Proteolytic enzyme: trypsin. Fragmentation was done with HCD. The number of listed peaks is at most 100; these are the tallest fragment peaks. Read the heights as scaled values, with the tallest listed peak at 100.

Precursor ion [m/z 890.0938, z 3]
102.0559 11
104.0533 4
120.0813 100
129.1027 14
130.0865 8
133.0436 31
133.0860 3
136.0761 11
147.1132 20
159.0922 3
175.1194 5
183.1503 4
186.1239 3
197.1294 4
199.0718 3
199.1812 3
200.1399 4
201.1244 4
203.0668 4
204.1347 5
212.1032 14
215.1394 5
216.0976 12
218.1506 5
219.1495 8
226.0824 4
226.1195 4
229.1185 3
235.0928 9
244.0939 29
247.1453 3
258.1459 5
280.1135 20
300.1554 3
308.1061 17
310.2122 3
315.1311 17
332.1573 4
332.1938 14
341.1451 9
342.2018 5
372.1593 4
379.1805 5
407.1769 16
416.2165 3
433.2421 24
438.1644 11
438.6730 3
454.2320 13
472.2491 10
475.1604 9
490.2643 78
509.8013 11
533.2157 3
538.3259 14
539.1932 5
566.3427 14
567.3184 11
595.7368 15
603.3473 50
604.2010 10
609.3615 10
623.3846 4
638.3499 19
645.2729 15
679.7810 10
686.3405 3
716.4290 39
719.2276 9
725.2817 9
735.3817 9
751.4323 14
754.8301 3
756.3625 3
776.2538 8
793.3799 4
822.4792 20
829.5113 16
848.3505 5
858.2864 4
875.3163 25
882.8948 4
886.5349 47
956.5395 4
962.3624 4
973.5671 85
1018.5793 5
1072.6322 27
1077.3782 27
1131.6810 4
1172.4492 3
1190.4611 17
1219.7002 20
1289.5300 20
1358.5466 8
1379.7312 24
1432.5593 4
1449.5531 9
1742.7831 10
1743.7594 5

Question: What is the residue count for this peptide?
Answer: Its length is 25 residues.

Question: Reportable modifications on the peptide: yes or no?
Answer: Yes, list carbamidomethylation on C4 and carbamidomethylation on C13.

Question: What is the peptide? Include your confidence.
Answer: NEAC(cam)EDGVSDLVC(cam)FVSGLLLGTNAK, confident, 99%

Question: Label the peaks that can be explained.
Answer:
102.06,immonium E
120.08,immonium F
129.10,y1-H2O
130.09,y1-NH3
133.04,immonium C(cam)
147.11,y1
200.14,y2-H2O
201.12,y2-NH3
203.07,internal SD
216.10,a2
218.15,y2
219.15,internal FV-CO
226.08,b2-H2O
229.12,internal DL
244.09,b2
247.15,internal FV
258.15,internal SGL
280.11,internal C(cam)F-CO
308.11,internal C(cam)F
315.13,b3
332.19,y3
407.18,internal VC(cam)F
416.22,y4-NH3
433.24,y4
472.25,y5-H2O
475.16,b4
490.26,y5
603.35,y6
604.20,b5
716.43,y7
719.23,b6
776.25,b7
829.51,y8
858.29,b8-NH3
875.32,b8
886.53,y9
956.54,y10-NH3
962.36,b9
973.57,y10
1072.63,y11
1077.38,b10
1172.45,b11-H2O
1190.46,b11
1219.70,y12
1289.53,b12
1379.73,y13
1432.56,b13-NH3
1449.55,b13

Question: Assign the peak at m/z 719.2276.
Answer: The identity of the m/z 719.2276 peak is b6: the first 6 residues (NEACED), charge 1+.

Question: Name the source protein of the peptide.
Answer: Integrator complex subunit 2 (INTS2, Q9H0H0), residues 288 to 312.

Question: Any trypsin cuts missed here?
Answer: Count: 0.